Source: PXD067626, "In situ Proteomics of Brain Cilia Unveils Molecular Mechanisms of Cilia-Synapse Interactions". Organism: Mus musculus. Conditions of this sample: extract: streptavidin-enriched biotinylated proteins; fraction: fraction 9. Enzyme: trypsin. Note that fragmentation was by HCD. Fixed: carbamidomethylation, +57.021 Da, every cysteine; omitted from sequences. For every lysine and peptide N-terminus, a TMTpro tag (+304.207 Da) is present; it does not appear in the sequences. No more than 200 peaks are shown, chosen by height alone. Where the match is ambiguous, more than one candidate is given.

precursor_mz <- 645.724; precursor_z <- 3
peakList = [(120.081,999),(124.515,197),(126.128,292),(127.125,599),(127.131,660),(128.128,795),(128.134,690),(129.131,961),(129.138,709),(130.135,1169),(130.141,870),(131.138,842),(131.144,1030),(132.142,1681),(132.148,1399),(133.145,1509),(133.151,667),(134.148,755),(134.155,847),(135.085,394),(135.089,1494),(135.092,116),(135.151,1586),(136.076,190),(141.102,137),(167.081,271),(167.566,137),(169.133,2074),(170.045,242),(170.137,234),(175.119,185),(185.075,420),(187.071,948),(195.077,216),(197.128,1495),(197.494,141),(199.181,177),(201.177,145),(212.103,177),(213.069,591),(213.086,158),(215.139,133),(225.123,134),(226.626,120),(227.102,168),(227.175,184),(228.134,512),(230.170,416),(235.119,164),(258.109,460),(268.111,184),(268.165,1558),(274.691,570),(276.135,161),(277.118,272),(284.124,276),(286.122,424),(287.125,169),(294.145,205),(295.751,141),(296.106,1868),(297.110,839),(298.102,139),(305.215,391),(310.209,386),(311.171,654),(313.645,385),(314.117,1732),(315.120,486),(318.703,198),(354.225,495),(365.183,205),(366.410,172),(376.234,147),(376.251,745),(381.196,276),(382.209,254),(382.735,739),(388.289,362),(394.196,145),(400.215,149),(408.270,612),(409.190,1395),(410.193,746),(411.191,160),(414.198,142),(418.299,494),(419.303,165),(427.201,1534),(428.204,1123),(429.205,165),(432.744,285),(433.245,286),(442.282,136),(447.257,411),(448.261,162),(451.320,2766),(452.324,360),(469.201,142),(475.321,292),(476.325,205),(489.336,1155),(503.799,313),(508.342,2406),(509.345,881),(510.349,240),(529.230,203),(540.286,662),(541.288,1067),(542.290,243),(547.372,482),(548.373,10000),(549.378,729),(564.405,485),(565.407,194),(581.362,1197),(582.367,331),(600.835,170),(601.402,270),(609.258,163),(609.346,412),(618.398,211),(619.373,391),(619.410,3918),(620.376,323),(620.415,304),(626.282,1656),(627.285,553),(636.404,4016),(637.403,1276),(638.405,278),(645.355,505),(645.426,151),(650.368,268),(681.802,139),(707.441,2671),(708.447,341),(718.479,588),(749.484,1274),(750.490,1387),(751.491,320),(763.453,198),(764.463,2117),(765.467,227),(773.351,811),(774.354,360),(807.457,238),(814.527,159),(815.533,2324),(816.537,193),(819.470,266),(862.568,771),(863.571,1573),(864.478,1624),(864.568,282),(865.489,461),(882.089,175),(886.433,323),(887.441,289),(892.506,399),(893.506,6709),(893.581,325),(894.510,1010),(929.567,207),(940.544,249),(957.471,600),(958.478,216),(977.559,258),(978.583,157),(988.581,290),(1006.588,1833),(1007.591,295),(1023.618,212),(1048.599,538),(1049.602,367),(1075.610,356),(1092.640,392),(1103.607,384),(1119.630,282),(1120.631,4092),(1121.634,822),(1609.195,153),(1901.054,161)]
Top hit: ALFAGELNPVAPK, 99%
Modified residues: only the fixed ones
Theoretical neutral mass: 1934.1486 Da
Intensity explained: 60%
Bonds covered: 12 of 12
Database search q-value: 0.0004
Observed mass: 1934.150 Da
Ion assignments: 548.373 -> y2, 893.506 -> b6, 1120.631 -> b8, 636.404 -> b3, 619.410 -> y3, 451.320 -> y1, 707.441 -> b4, 815.533 -> y5, 764.463 -> b5, 169.133 -> int(PV-CO), 1006.588 -> b7, 132.142 -> reporter, 135.151 -> reporter, 268.165 -> int(PVA), 133.145 -> reporter, 197.128 -> int(PV), 132.148 -> reporter, 637.403 -> b3 isotope, 130.135 -> reporter, 489.336 -> b2, 131.144 -> reporter, 894.510 -> b6 isotope, 120.081 -> imm F, 129.131 -> reporter, 187.071 -> int(GE), 130.141 -> reporter, 134.155 -> reporter, 131.138 -> reporter, 1121.634 -> b8 isotope, 128.128 -> reporter, 134.148 -> reporter, 376.251 -> b1, 549.378 -> y2 isotope, 129.138 -> reporter, 128.134 -> reporter, 133.151 -> reporter, 127.131 -> reporter, 311.171 -> int(NPV), 408.270 -> y5²⁺, 127.125 -> reporter, 718.479 -> y4, 274.691 -> y2²⁺, 228.134 -> int(LN), 258.109 -> int(AGE), 1092.640 -> a8, 305.215 -> intact tag, 310.209 -> y3²⁺, 1103.607 -> b8-NH3, 452.324 -> y1 isotope, 708.447 -> b4 isotope, 620.415 -> y3 isotope, 1007.591 -> b7 isotope, 126.128 -> reporter, 988.581 -> b7-H2O, 638.405 -> b3 2nd isotope, 601.402 -> y3-H2O, 382.209 -> int(NPVA), 170.137 -> int(PV-CO) isotope, 765.467 -> b5 isotope, 618.398 -> b3-H2O, 929.567 -> y6, 816.537 -> y5 isotope, 212.103 -> int(NP), 276.135 -> int(FAG), 414.198 -> int(GELN)